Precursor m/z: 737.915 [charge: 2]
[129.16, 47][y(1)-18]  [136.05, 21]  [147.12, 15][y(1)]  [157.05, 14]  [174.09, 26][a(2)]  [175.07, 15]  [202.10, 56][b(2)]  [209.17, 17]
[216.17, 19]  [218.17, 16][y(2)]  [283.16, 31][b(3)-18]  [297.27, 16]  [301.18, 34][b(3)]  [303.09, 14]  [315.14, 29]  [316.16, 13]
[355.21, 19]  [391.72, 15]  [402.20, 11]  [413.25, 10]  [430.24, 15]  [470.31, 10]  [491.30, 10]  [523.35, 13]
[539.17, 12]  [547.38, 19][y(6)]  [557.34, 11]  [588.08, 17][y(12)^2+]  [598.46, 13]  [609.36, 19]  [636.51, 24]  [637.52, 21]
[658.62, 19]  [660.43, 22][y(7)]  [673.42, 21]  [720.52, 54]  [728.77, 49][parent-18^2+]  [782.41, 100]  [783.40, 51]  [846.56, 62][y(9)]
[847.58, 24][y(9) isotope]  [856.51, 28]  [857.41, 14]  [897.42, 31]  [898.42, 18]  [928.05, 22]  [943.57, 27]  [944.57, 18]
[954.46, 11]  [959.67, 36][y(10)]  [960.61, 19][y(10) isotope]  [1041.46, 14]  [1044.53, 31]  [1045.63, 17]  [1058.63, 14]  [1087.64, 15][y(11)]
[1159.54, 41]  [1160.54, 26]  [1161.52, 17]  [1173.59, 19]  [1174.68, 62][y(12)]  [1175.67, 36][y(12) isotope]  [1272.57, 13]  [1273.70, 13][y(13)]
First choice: NSVSQISVLSGGKAK, probability 0.99
Share of listed intensity explained: 38% | Backbone bonds with an ion: 9 of 14 | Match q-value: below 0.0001 | Protein: Actin-related protein 2/3 complex subunit 1B (Arpc1b, Q9WV32) | Residues: 327-341 | Taxon: Mus musculus | Precursor neutral mass: 1473.815 Da | Stretches of unproven order: N1-S2, S7-V8, S10-K13

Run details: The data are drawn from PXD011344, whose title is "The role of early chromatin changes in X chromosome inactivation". Species sampled: Mus musculus. Conditions of this sample: strain: TX1072 female embryonic stem cell line or derived clone; material: embryonic stem cell nuclear extract; extract: anti-FLAG immunoprecipitation, on-bead digest. Enzyme: trypsin. These are HCD spectra acquired on Orbitrap Fusion. Low-resolution MS/MS; allow 0.5 m/z on fragment masses.